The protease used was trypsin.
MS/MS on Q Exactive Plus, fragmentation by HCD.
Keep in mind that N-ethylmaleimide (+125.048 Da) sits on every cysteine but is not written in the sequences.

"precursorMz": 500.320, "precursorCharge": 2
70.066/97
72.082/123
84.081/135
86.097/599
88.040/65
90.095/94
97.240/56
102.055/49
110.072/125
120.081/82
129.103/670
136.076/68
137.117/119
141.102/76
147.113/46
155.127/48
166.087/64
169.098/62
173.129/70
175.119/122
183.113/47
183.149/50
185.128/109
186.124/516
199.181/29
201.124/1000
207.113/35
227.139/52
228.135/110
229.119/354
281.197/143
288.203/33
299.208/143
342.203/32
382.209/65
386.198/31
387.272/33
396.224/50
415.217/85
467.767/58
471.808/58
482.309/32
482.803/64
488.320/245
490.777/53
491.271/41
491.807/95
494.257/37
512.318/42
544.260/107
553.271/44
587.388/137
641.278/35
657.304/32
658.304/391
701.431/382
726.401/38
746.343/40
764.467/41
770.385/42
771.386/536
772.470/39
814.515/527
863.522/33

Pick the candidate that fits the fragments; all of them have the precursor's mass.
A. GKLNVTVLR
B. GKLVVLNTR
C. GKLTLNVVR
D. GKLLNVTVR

A. Series b and y, matched ions: 11 for A, 6 for B, 6 for C and 6 for D.

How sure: 0.99
Fragment ions:
ion	m/z
imm V	72.082
imm K-NH3	84.081
imm L/I	86.097
b(2)-NH3+	169.098
y(1)+	175.119
b(2)+	186.124
b(3)-H2O+	281.197
y(2)+	288.203
b(3)+	299.208
y(3)+	387.272
b(4)-NH3+	396.224
y(8)++	471.808
y(4)+	488.320
p-NH3++	491.807
b(5)+	512.318
y(5)+	587.388
y(6)+	701.431
y(7)+	814.515